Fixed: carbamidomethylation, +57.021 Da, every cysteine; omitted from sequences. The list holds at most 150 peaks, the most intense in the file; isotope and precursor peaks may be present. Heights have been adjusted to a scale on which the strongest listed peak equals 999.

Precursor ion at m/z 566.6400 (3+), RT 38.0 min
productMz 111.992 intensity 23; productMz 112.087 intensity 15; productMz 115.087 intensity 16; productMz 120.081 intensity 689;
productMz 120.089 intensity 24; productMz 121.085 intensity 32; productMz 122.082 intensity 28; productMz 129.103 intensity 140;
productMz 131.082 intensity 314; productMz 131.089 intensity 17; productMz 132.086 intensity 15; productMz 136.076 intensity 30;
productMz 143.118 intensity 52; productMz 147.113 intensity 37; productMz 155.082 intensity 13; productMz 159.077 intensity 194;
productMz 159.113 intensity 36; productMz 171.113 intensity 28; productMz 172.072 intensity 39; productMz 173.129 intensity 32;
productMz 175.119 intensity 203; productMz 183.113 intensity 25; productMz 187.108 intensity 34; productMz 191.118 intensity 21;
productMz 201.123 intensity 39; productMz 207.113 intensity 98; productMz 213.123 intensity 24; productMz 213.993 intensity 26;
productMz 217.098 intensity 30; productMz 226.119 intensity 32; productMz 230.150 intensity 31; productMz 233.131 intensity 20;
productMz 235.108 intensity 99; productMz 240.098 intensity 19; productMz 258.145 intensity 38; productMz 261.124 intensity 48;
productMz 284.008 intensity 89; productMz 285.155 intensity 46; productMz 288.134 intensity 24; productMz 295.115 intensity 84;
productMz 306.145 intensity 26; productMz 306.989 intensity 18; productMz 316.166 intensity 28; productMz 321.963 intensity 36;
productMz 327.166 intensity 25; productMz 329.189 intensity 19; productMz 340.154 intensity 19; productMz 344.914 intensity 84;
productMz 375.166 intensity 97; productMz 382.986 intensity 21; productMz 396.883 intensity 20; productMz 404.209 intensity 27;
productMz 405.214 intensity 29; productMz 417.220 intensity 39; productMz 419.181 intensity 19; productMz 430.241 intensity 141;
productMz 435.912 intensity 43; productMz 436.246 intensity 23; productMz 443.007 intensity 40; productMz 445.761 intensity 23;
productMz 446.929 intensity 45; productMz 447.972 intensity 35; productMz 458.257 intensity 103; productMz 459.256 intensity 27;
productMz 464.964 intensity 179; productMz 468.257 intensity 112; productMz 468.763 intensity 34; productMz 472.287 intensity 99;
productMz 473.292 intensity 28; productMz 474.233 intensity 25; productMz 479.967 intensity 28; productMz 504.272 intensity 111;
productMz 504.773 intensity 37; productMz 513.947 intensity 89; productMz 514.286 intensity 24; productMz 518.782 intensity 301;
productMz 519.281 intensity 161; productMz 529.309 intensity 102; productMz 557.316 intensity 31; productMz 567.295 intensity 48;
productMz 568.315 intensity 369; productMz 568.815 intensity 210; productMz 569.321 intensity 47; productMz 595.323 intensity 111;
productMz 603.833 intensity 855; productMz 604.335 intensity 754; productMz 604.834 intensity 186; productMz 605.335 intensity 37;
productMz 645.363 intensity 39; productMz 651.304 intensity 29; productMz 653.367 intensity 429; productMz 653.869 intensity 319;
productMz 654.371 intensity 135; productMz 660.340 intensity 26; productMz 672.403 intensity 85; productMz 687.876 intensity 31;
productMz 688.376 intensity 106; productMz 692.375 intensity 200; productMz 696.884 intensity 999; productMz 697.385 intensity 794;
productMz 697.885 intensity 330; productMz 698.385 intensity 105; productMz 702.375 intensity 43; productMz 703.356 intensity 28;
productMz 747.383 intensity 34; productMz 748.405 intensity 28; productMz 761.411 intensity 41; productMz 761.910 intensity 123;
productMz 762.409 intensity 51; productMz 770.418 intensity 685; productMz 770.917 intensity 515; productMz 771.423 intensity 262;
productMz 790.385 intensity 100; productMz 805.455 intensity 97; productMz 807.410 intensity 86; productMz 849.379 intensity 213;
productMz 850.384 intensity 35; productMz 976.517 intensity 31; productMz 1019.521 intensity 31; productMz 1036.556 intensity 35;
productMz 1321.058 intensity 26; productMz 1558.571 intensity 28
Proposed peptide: SAFSVAVTKSYPRER - 0.99
Elemental formula: C75H120N22O23
Theoretical neutral mass: 1696.8897 Da
Share of listed intensity explained: 78%
Bond coverage: 10 of 14
Protein match: Complement C1q tumor necrosis factor-related protein 2 (C1QTNF2, Q9BXJ5)
Observed mass: 1696.898 Da
Order not fixed by the main ion series: S1-A2, S10-Y11, P12-E14
Assignments:
| m/z | ion |
|---|---|
| 112.09 | immonium R-17 |
| 120.08 | immonium F |
| 121.09 | immonium F isotope |
| 131.08 | a2 |
| 132.09 | a2 isotope |
| 136.08 | immonium Y |
| 143.12 | VA-28 internal |
| 159.08 | b2 |
| 159.11 | SV-28 internal |
| 171.11 | VA internal |
| 173.13 | VT-28 internal |
| 175.12 | y1 |
| 183.11 | VT-18 internal |
| 187.11 | SV internal |
| 201.12 | VT internal |
| 207.11 | FS-28 internal |
| 217.10 | FS-18 internal |
| 230.15 | TK internal |
| 235.11 | FS internal |
| 258.15 | SVA internal |
| 261.12 | YP internal |
| 288.13 | b3-18 |
| 306.15 | b3 |
| 375.17 | b4-18 |
| 404.21 | y6^2 |
| 405.21 | AFSV internal |
| 468.26 | y7^2 |
| 468.76 | y7^2 isotope |
| 474.23 | b5-18 |
| 513.95 | y13^3 |
| 514.29 | y13^3 isotope |
| 518.78 | y8^2 |
| 519.28 | y8^2 isotope |
| 557.32 | y4 |
| 568.32 | y9^2 |
| 568.82 | y9^2 isotope |
| 569.32 | y9^2 2nd isotope |
| 595.32 | y10-17^2 |
| 603.83 | y10^2 |
| 604.34 | y10^2 isotope |
| 604.83 | y10^2 2nd isotope |
| 605.34 | y10^2 3rd isotope |
| 653.37 | y11^2 |
| 653.87 | y11^2 isotope |
| 654.37 | y11^2 2nd isotope |
| 687.88 | y12-18^2 |
| 688.38 | y12-17^2 |
| 696.88 | y12^2 |
| 697.39 | y12^2 isotope |
| 697.89 | y12^2 2nd isotope |
| 698.39 | y12^2 3rd isotope |
| 702.38 | y5-18 |
| 703.36 | y5-17 |
| 761.41 | y13-18^2 |
| 761.91 | y13-17^2 |
| 762.41 | y13-17^2 isotope |
| 770.42 | y13^2 |
| 770.92 | y13^2 isotope |
| 771.42 | y13^2 2nd isotope |
| 790.39 | y6-17 |
| 807.41 | y6 |
| 1019.52 | y8-17 |
| 1036.56 | y8 |

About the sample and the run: Taxonomy: Homo sapiens. Protease: trypsin. How were the ions fragmented? By HCD.